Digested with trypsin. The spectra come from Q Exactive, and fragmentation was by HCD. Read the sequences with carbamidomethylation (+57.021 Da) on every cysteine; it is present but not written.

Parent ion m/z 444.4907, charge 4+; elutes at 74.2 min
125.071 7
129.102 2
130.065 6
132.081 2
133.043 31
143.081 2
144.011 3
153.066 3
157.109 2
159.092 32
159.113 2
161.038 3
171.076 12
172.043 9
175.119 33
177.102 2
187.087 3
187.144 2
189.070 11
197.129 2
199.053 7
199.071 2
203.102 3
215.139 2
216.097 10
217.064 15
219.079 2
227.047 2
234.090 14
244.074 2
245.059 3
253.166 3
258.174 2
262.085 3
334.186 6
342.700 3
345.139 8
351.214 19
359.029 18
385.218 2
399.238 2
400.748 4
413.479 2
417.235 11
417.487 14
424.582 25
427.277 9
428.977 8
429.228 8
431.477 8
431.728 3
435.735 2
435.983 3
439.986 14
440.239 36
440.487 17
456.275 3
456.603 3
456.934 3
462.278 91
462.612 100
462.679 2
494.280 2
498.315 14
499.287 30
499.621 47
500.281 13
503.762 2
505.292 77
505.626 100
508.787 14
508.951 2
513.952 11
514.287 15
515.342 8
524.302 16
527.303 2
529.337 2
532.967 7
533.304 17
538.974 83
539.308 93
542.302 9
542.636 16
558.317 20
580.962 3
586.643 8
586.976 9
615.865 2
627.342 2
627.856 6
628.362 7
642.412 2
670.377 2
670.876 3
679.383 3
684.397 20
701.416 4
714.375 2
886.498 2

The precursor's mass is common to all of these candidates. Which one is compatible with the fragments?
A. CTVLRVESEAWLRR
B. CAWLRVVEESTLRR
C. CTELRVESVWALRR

C; CTELRVESVWALRR. Compare the matched b and y ions: 6 for A, 2 for B and 13 for C.

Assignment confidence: 0.99
What each peak is: y12^3+ iso1 (505.626) | y11^3+ iso1 (462.612) | y13^3+ iso1 (539.308) | y11^3+ (462.278) | y13^3+ (538.974) | y12^3+ (505.292) | y1 (175.119) | immonium W (159.092) | a1 (133.043) | y10^3+ (424.582) | y5-NH3 (684.397) | y9^2+ (558.317) | y5^2+ (351.214) | a2 (234.090) | prec-H2O^4+ (439.986) | y4-NH3 (498.315) | y8^2+ (508.787) | int TELR (500.281) | y3-NH3 (427.277) | y4 (515.342) | y10-NH3^2+ iso1 (628.362) | y10-NH3^2+ (627.856) | y5 (701.416) | y6^2+ (400.748) | y5-NH3^2+ (342.700) | b2 (262.085) | y4^2+ (258.174) | y1-H2O (157.109) | b2-H2O (244.074) | int ELR (399.238) | int RVE (385.218)